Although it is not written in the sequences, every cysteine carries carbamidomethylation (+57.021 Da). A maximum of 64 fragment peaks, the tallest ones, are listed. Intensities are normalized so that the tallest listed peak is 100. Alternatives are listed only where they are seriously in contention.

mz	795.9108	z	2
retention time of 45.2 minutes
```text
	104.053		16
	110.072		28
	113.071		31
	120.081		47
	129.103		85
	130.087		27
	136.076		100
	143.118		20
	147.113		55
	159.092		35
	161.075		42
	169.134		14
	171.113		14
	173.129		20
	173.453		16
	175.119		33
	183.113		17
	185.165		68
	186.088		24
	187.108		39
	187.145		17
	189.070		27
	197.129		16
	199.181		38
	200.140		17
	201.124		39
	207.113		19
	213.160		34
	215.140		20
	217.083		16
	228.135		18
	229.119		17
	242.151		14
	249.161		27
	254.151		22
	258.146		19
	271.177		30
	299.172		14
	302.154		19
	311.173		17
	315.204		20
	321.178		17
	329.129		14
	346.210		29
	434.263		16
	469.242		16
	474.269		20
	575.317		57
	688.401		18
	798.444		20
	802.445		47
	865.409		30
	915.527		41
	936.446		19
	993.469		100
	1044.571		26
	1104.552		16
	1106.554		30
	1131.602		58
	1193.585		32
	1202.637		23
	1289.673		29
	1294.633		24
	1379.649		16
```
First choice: GMLSASELNITQAQK
P(correct): 99%
Mods: none | Chemical formula: C66H115N19O24S | Mass error: -0.8 ppm | Backbone bonds with an ion: 12 of 14 | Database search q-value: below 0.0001 | Stretches of unproven order: G1-M2, A13-Q14
Marked peaks: [(147.113, "y1+ +K"), (346.210, "y3+ +AQ"), (474.269, "y4+ +Q"), (575.317, "y5+ +T"), (688.401, "y6+ +I"), (802.445, "y7+ +N"), (915.527, "y8+ +L"), (1044.571, "y9+ +E"), (1131.602, "y10+ +S"), (1202.637, "y11+ +A"), (1289.673, "y12+ +S"), (189.070, "b2+ +GM"), (302.154, "b3+ +L"), (129.103, "y1-H2O+"), (130.087, "y1-NH3+"), (258.146, "y2-NH3+"), (161.075, "a2+"), (104.053, "imm M")]

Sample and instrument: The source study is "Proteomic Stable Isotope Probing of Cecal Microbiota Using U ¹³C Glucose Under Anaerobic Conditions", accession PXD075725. Proteomic stable isotope probing was used to identify active members of mouse cecal microbiota that assimilate carbon from glucose. Cecal microbiota were incubated anaerobically in deoxygenated M9 medium with 100% U-13C glucose, and proteins were analysed by metaproteomics to measure 13C incorporation. Proteins extracted from anaerobic cultures, FASP trypsin digestion (30 kDa filters), desalted; 1 µg peptides on XSelect CSH C18 nanoLC, 90 min gradient, Orbitrap Fusion DDA, HCD MS2 at 30,000 resolution, 5 m/z isolation window. Sample details: organism: mouse cecal microbiota; treatment: 100% U-13C glucose labelling; medium: deoxygenated M9 medium with 0.3 g/L sodium thioglycolate; setting: anaerobic incubation. The enzyme used for digestion was trypsin. Instrument used: Orbitrap Fusion Lumos. Fragmentation used: HCD.